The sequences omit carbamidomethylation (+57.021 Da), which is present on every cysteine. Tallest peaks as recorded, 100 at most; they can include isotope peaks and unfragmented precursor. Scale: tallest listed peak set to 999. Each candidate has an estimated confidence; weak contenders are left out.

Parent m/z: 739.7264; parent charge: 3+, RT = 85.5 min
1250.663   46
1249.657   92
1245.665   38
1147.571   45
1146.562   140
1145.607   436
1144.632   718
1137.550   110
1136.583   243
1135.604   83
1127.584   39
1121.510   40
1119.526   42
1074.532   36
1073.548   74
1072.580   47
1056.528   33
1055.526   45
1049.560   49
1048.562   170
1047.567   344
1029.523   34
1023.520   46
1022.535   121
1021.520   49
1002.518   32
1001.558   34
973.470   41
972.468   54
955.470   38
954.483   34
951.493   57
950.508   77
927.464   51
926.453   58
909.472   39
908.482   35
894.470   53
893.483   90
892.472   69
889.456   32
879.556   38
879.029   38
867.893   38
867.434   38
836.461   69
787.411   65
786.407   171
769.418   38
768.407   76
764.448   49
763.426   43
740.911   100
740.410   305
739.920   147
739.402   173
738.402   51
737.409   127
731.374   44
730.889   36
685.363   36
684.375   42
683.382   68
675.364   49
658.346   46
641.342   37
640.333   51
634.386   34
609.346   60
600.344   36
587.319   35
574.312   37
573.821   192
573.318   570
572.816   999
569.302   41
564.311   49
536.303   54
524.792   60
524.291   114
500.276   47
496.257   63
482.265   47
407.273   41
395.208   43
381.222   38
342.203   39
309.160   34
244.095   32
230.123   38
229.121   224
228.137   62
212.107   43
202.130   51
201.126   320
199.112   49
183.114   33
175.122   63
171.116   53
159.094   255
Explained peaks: y1 (175.12); y3 (395.21); y4 (496.26); y5 (609.35); y6 (737.41); y7 (836.46); y8 (950.51); y9 (1047.57); y9++ (524.29); y10 (1144.63); y10++ (572.82); y11 (1245.67); b2 (199.11); b5 (500.28); b6 (587.32); b7 (658.35); b8 (786.41); b9 (972.47); b10 (1073.55); y10-NH3 (1127.58); y10-NH3++ (564.31); b5-H2O (482.27); b6-H2O (569.30); b7-H2O (640.33); b8-H2O (768.41); b9-H2O (954.48); b9-NH3 (955.47); b10-H2O (1055.53); b12-H2O (1249.66); a2 (171.12); int SL-H2O (183.11); int SL (201.13); int PN (212.11); int VQ (228.14); int PPN (309.16); imm. W (159.09); int SL M+1 (202.13); y9++ M+1 (524.79); y10++ M+1 (573.32); y10++ M+2 (573.82); b7-H2O M+1 (641.34); b8 M+1 (787.41); b9 M+1 (973.47); y9 M+1 (1048.56); y9 M+2 (1049.56); b10-H2O M+1 (1056.53); b12-H2O M+1 (1250.66)
Peptide: TPTSLSAQWTPPNVQLTGYR
Chance of being right: 0.99
Molecular formula: C99H153N27O31
Calculated mass: 2216.1226 Da
Matched intensity: 60%
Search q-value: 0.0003
Species: Homo sapiens
Precursor neutral mass: 2216.157 Da

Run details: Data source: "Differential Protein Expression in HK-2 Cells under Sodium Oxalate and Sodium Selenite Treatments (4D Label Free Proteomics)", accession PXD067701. Species of origin: Homo sapiens. Recorded for this sample: strain: HK-2; material: cells; treatment: sodium oxalate. Cleavage enzyme: trypsin. Fragmentation: HCD; instrument: Q Exactive.